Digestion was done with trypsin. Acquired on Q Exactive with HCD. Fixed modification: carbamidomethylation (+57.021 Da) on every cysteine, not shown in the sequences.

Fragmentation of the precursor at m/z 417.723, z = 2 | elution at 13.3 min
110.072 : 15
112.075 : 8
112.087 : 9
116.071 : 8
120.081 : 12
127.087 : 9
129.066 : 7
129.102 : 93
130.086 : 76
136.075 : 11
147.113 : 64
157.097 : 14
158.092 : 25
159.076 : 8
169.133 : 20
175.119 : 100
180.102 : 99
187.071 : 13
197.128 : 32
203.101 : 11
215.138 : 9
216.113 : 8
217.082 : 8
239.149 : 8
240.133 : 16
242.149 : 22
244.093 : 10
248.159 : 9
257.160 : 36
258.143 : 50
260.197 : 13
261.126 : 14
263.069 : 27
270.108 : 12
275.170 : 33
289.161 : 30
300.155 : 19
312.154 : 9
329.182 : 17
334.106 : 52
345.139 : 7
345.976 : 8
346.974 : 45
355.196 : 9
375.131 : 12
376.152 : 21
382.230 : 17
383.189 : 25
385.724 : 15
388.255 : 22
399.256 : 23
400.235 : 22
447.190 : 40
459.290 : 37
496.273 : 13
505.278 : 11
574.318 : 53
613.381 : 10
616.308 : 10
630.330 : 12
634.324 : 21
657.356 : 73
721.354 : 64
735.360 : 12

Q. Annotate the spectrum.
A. y1 (147.113) | y2 (275.170) | y3 (388.255) | y4 (459.290) | y5 (574.318) | y6 (721.354) | b2 (261.126) | b3 (376.152) | b4 (447.190) | y1-H2O (129.102) | y1-NH3 (130.086) | y2-H2O (257.160) | y2-NH3 (258.143) | y6-CH4SO (657.356) | b2-CH4SO (197.128) | b3-CH4SO (312.154) | b4-CH4SO (383.189) | b5-CH4SO (496.273) | parent-CH4SO²⁺ (385.724) | internal DAL (300.155) | internal M[Oxidation]DA (334.106)

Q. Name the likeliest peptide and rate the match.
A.
  IM[Oxidation]DALQK 0.98